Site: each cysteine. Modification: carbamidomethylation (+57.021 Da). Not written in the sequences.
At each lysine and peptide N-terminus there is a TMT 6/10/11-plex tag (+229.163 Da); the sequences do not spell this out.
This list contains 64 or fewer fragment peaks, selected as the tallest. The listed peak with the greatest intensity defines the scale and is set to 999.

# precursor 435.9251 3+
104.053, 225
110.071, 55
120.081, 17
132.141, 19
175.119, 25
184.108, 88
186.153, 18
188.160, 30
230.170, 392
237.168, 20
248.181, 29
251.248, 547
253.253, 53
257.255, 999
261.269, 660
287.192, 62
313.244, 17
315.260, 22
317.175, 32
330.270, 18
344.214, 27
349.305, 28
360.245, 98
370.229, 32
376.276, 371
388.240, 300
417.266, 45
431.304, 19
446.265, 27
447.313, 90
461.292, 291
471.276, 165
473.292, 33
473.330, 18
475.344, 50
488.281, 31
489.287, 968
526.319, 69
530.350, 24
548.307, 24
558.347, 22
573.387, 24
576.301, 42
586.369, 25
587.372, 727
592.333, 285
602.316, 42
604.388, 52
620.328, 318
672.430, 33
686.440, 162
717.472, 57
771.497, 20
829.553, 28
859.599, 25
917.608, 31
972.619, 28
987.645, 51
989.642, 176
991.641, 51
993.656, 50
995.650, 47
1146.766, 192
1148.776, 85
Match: GTTMVGT[-18.0106]AK
Confidence: strong
Competing matches: none close
Elemental formula: C51[13C]8H102N12[15N]2O16S | Monoisotopic mass: 1304.7528 Da | Precursor error: +0.5 ppm | Share of listed intensity explained: 53% | Backbone bonds with an ion: 8 of 8 | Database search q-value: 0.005 | Residues the ladder does not order: none
Peaks accounted for: immonium M at 104.053; cleaved tag at 230.170; b1 at 287.192; a2 at 360.245; b2-H2O at 370.229; y1 at 376.276; b2 at 388.240; y2 at 447.313; a3 at 461.292; b3-H2O at 471.276; b3 at 489.287; y3 at 530.350; y4 at 587.372; a4 at 592.333; b4-H2O at 602.316; b4 at 620.328; y5 at 686.440

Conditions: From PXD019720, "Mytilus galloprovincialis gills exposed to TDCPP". Organism of origin: Mytilus galloprovincialis. Sample details: run type: fraction series; material: gills; mixed conditions: control, solvent control (acetone) and TDCPP 10 µg/L at 7 and 28 days; extract: high pH reversed-phase peptide fraction; fraction: fraction 6. Digest: trypsin. The instrument used was LTQ Orbitrap Elite.